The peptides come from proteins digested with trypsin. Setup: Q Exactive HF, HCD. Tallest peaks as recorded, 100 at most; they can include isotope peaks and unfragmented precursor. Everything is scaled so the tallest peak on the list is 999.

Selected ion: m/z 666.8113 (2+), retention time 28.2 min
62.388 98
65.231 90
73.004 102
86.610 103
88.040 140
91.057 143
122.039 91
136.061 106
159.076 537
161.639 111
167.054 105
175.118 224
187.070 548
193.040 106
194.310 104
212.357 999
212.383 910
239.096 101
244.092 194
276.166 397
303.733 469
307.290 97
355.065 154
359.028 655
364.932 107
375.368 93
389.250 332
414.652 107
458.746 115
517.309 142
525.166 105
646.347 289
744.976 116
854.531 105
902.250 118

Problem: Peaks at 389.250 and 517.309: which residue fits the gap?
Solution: The difference is 128.059, which corresponds to glutamine (Q), residue mass 128.059.

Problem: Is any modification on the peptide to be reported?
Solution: The answer is no.

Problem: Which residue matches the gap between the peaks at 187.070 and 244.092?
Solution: Difference 57.022, in line with glycine (G) (residue mass 57.021).

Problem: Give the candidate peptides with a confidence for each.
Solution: DAGNSNQEQLTR, 99%

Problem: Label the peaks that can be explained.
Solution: a1 at 88.04, a2 at 159.08, y1 at 175.12, b2 at 187.07, b3 at 244.09, y2 at 276.17, y3 at 389.25, y4 at 517.31, y5 at 646.35